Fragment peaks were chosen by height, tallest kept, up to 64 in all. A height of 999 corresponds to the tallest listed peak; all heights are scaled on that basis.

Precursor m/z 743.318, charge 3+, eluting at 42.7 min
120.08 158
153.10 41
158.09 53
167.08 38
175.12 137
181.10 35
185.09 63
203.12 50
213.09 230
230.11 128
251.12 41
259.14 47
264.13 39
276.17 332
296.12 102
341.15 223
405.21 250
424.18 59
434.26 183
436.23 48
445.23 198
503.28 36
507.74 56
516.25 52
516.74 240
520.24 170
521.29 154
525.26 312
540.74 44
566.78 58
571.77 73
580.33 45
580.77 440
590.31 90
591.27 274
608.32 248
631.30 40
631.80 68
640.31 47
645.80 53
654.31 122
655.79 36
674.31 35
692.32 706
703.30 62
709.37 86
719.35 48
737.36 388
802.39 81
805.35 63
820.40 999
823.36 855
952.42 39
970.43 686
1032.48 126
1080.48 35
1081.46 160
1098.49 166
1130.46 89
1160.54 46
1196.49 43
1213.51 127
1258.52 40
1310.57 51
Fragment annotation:
175.12 y1 +R
276.17 y2 +T
405.21 y3 +E
520.24 y4 +D
591.27 y5 +A
692.32 y6 +T
823.36 y7 +M
970.43 y8 +F
1098.49 y9 +Q
1213.51 y10 +D
1310.57 y11 +P
655.79 y11 2+
434.26 b1 +(+304.21)-E
521.29 b2 +S
608.32 b3 +S
737.36 b4 +E
1130.46 b7 +T(+79.97)PD
1258.52 b8 +Q
158.09 y1-NH3
259.14 y2-NH3
674.31 y6-H2O
805.35 y7-H2O
952.42 y8-H2O
1080.48 y9-H2O
1081.46 y9-NH3
540.74 y9-H2O 2+
1196.49 y10-NH3
503.28 b2-H2O
590.31 b3-H2O
719.35 b4-H2O
820.40 b5-H3PO4
1032.48 b7-H3PO4
1160.54 b8-H3PO4
580.33 a3
709.37 a4
185.09 internal-PD-CO
213.09 internal-PD
341.15 internal-PDQ
120.08 imm(F)
Matches:
#1 (+304.21)-ESSET(+79.97)PDQFMTADETR | 0.99
Modified residues: a TMTpro tag on the N-terminus and phosphorylation on T5
Elemental formula: C82[13C]7H140N21[15N]2O39PS
Calculated monoisotopic mass: 2226.9313 Da
Intensity explained: 75%
From protein: CD44 antigen (CD44, P16070)
Position in protein: 716-731
Observed mass: 2226.932 Da
Order taken from the database: none

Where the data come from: Organism of origin: Homo sapiens. Sample conditions: run type: fraction series; extract: Fe-NTA phosphopeptide enrichment; fraction: 17. Proteins were proteolysed with trypsin. Note that the data were acquired on Orbitrap Ascend with HCD fragmentation.